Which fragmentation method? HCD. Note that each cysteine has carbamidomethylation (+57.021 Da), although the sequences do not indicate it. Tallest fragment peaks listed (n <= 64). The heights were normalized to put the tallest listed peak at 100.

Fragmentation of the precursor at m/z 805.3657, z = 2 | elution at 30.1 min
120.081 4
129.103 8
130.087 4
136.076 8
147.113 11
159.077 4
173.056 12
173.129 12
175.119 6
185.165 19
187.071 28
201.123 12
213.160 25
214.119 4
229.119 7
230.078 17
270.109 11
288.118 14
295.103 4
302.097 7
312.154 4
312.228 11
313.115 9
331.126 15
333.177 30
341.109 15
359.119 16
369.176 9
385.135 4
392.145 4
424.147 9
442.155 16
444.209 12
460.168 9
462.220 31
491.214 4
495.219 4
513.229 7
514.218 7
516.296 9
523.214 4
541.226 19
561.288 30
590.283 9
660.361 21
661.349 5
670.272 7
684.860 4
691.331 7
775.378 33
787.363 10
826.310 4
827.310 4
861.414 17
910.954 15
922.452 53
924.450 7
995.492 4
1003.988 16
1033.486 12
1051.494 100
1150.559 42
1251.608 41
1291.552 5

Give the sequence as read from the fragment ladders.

The precursor, m/z 805.3657 with charge state 2+, has neutral mass 1608.717 Da.

With water plus a proton (19.018) as the starting point, the y ladder from the C-terminus reads:
y1 147.113: +128.095 = K
y(n) 333.177: +186.064 = a gap that fits W, or A + D, or E + G (order open)
y(n) 462.220: +129.043 = E
y(n) 561.288: +99.068 = V
y(n) 660.361: +99.073 = V
y(n) 775.378: +115.017 = D
y(n) 922.452: +147.074 = F
y(n) 1051.494: +129.042 = E
y(n) 1150.559: +99.065 = V
y(n) 1251.608: +101.049 = T
From the last y ion up to MH+: 358.12 = residues left unassigned

In the b series, reading runs from the N-terminus and begins at a proton (1.007):
b2 173.056: +172.049 = a gap that fits D + G (order open)
b3 230.078: +57.022 = G
b4 359.119: +129.041 = E
b5 460.168: +101.049 = T

Together the steps give (172.049 Da)GETVEFDVVE(186.064 Da)K, with each open stretch written as its mass.

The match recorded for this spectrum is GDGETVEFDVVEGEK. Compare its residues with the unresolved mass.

172.049 Da is GD, whose residues add up to 172.048.
186.064 Da is GE, whose residues add up to 186.064.
The peptide's calculated mass is 1608.716 Da.

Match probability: 99%
Matched peaks: 120.081: F immonium; 129.103: y1-H2O; 130.087: y1-NH3; 147.113: y1; 159.077: int(GE-CO); 173.056: b2; 173.129: int(TV-CO); 187.071: int(GE); 201.123: int(TV); 229.119: int(VE); 230.078: b3; 270.109: int(GET-H2O); 288.118: int(GET); 302.097: int(DGE); 331.126: a4; 333.177: y3; 341.109: b4-H2O; 359.119: b4; 392.145: int(EFD); 442.155: b5-H2O; 444.209: y4-H2O; 460.168: b5; 462.220: y4; 491.214: int(VEFD); 541.226: b6-H2O; 561.288: y5; 660.361: y6; 670.272: b7-H2O; 775.378: y7; 922.452: y8; 1033.486: y9-H2O; 1051.494: y9; 1150.559: y10; 1251.608: y11